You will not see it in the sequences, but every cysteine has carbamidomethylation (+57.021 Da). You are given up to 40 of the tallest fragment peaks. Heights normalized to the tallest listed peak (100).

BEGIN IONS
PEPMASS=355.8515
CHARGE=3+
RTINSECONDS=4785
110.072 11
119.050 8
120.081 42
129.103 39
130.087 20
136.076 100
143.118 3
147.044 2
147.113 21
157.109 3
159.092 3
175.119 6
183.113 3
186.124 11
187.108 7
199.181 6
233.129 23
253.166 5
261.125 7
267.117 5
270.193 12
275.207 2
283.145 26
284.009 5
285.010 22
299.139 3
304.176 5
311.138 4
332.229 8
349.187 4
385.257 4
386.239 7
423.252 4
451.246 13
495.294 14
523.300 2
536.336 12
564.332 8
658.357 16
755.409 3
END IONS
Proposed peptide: YFPYYGKK
How sure: very strong
Elemental formula: C55H72N10O12
Mass error: -0.4 ppm
Backbone bonds with an ion: 6 of 7
Stretches of unproven order: Y1-F2
Annotated peaks: 120.08 is immonium F, 129.10 is y1-H2O, 130.09 is y1-NH3, 136.08 is immonium Y, 147.11 is y1, 186.12 is internal-GK, 233.13 is internal-PY-CO, 261.13 is internal-PY, 275.21 is y2, 283.15 is a2, 311.14 is b2, 332.23 is y3, 349.19 is internal-YGK, 495.29 is y4, 658.36 is y5, 755.41 is y6

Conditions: The material is from Homo sapiens. Conditions of this sample: strain: HEK293T; material: cells; method: Q Exactive, data-dependent MS/MS. MS2 fragmentation method: HCD.